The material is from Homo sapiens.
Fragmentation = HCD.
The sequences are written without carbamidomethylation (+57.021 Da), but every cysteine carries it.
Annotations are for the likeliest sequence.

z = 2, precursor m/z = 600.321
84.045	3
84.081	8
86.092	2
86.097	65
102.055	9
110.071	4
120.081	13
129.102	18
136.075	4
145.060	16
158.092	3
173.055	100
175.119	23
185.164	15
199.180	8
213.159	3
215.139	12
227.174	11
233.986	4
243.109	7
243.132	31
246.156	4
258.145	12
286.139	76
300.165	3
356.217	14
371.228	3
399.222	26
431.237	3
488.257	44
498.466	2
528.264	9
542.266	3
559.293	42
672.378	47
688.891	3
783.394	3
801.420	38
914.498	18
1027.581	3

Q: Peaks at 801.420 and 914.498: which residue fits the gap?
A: That is a gap of 113.078, so it matches leucine or isoleucine (L/I) (residue mass 113.084).

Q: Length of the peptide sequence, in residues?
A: 11 residues in total.

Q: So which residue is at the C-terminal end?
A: It is arginine (R).

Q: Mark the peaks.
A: 84.05 (imm(E-H2O)), 86.10 (imm(L/I)), 102.06 (imm(E)), 145.06 (a1), 158.09 (y1-NH3), 173.06 (b1), 175.12 (y1), 199.18 (int(IL-CO)), 215.14 (int(LE-CO)), 227.17 (int(IL)), 243.11 (int(AGN)), 243.13 (int(LE)), 246.16 (y2), 258.15 (a2), 286.14 (b2), 300.17 (y3-NH3), 356.22 (int(ILE)), 371.23 (a3), 399.22 (b3), 431.24 (y4), 488.26 (y5), 528.26 (b4), 542.27 (y6-NH3), 559.29 (y6), 672.38 (y7), 801.42 (y8), 914.50 (y9), 1027.58 (y10)

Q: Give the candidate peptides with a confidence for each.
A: {"[Carbamyl]-EILELAGNAAR": "99%"}

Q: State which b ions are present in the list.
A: b1, b2, b3 and b4.

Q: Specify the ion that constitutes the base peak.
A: The annotation at m/z 173.055 is b1, which stands for the first residue (E), charge 1+.

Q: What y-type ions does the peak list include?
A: y1, y2, y4, y5, y6, y7, y8, y9 and y10.